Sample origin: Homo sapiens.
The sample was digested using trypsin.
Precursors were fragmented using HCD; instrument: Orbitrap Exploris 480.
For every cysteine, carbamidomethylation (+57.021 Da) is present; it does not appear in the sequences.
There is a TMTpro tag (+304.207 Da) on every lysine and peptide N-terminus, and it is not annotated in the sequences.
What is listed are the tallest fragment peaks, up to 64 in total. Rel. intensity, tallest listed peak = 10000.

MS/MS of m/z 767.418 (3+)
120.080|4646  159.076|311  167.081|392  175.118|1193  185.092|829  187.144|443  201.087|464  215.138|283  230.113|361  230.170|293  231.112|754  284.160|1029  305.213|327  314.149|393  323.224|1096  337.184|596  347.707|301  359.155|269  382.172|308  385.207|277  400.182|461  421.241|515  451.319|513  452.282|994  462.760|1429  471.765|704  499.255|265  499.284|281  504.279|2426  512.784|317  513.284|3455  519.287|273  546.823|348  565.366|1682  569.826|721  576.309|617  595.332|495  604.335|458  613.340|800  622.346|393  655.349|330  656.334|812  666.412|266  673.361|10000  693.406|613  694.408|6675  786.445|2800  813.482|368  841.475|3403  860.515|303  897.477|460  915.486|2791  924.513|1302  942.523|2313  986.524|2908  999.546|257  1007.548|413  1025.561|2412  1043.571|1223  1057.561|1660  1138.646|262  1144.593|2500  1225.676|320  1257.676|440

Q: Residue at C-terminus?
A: Arginine, i.e. R.

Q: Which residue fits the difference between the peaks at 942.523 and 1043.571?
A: The gap equals 101.048 and corresponds to threonine (T), which has a residue mass of 101.048.

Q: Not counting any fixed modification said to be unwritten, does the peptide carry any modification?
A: Modifications to report: none.

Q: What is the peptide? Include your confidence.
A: {"FLEFTTLSAAELPGSSAVR": "99%"}

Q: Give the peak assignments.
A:
* 673.36 = y7
* 694.41 = b3
* 120.08 = F immonium
* 841.48 = b4
* 986.52 = y10
* 786.45 = y8
* 915.49 = y9
* 1144.59 = y12
* 1025.56 = b6-H2O
* 942.52 = b5
* 565.37 = b2
* 1057.56 = y11
* 924.51 = b5-H2O
* 1043.57 = b6
* 175.12 = y1
* 452.28 = b1
* 656.33 = y7-NH3
* 576.31 = y6
* 337.18 = y7^2
* 201.09 = int AE
* 400.18 = int PGSSA
* 897.48 = y9-H2O
* 187.14 = int TL-CO
* 1257.68 = y13
* 813.48 = a4
* 230.11 = int SAA
* 655.35 = y7-H2O
* 305.21 = cleaved tag
* 1225.68 = b8-H2O
* 159.08 = int SA
* 215.14 = int TL
* 385.21 = int AAEL
* 519.29 = y5
* 359.16 = int SAAE
* 666.41 = a3
* 1138.65 = b7-H2O

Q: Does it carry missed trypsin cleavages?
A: Zero missed sites.

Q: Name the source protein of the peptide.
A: Raftlin (RFTN1, Q14699), residues 40 to 58.

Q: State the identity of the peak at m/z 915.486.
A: Peak at m/z 915.486, assigned y9: the last 9 residues (ELPGSSAVR), charge 1+.

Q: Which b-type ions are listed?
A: b1, b2, b3, b4, b5 and b6.